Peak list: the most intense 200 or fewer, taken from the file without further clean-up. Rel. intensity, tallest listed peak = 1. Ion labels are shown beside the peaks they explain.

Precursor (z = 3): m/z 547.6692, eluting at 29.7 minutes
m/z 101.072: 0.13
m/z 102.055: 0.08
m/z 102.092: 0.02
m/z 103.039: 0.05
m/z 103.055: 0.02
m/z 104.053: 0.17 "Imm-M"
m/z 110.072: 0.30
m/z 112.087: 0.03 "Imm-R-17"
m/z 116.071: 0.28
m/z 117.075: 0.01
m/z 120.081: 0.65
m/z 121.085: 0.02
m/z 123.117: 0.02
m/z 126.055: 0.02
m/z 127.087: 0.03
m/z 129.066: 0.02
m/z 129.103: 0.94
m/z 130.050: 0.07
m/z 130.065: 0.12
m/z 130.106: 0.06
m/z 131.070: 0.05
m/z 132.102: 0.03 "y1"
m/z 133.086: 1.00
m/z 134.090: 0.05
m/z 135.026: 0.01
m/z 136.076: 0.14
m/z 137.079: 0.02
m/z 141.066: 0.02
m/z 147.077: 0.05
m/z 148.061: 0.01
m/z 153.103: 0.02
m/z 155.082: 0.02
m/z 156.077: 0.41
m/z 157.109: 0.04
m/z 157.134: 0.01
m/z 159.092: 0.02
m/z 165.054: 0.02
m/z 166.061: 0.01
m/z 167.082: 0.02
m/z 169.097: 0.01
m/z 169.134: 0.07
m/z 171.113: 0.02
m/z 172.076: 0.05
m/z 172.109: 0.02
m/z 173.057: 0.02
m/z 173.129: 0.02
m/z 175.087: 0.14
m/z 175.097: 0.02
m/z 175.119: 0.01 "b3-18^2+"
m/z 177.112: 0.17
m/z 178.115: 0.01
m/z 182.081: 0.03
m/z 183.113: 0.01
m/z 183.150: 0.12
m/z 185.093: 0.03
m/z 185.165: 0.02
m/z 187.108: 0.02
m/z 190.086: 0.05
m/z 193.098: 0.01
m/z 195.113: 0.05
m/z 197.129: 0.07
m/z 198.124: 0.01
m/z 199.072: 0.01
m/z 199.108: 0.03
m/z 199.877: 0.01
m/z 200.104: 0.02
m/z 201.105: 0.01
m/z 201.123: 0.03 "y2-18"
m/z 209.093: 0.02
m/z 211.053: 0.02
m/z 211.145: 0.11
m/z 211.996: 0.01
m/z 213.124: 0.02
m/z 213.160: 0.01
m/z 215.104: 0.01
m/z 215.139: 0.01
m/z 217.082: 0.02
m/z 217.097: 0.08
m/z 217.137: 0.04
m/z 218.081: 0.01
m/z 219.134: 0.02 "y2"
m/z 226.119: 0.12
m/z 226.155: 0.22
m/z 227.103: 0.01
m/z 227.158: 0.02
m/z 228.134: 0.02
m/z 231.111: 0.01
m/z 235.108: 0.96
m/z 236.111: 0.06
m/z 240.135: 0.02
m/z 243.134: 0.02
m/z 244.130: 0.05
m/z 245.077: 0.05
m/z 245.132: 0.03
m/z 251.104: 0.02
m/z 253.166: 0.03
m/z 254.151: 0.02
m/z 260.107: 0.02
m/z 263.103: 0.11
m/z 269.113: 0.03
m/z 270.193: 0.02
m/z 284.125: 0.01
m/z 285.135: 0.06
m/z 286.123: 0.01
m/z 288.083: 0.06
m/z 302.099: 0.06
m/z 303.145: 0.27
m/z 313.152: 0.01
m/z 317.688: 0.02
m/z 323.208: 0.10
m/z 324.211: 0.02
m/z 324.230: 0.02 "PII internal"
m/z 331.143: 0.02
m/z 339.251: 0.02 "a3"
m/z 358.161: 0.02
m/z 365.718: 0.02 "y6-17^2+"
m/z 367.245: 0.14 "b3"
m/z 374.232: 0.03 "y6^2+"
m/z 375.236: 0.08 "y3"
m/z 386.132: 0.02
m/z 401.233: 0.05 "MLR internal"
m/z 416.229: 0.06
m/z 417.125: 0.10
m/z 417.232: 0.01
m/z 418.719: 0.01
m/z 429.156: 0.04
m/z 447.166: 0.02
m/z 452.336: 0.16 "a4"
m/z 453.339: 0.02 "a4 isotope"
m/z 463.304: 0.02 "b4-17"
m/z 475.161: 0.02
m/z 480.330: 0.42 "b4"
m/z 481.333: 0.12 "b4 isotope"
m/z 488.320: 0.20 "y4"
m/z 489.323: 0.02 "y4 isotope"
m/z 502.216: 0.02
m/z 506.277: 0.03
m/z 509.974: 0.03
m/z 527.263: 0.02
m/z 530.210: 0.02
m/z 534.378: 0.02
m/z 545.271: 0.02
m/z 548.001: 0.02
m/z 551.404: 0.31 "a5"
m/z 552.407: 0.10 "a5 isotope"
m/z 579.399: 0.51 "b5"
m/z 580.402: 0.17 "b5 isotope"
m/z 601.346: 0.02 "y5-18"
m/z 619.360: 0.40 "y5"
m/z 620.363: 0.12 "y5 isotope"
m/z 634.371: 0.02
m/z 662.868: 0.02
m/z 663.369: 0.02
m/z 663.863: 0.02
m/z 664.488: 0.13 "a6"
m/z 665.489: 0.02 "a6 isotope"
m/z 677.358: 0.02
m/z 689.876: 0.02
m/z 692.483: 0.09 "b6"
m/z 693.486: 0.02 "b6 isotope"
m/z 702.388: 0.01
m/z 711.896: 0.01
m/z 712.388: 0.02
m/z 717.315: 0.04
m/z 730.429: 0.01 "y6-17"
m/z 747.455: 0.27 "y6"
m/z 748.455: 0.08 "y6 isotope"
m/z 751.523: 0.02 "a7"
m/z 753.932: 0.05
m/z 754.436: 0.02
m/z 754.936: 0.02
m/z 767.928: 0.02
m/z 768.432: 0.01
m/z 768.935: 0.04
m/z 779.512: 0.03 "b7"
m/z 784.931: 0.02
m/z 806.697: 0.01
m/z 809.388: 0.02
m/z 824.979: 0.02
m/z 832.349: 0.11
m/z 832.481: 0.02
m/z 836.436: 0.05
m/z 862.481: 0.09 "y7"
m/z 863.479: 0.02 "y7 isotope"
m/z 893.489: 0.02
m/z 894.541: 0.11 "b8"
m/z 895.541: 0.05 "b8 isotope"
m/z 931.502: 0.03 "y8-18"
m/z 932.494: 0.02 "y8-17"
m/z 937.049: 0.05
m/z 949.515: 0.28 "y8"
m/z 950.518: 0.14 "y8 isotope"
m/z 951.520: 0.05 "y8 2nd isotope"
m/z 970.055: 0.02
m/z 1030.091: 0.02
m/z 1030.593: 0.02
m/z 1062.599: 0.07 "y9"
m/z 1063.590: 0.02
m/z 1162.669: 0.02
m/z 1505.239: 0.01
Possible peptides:
1. RPIIVISDKMLRSL, probability 99%
Formula: C73H133N21O19S
Calculated monoisotopic mass: 1639.9807 Da
Cleavages seen: 11 of 13
Source protein: Tumor necrosis factor alpha-induced protein 3 (TNFAIP3, P21580)
Organism: Homo sapiens
Measured neutral mass: 1639.986 Da

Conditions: Taxonomy: Homo sapiens. Recorded for this sample: strain: EBV-transformed B-lymphoblastoid cell line; material: cells; medium: RPMI with 10% fetal calf serum; extract: HLA-DQ bound peptides, anti-DQ affinity purification and acid elution; method: nano-LC C18, Q Exactive data-dependent acquisition, positive mode. MS2 fragmentation method: HCD.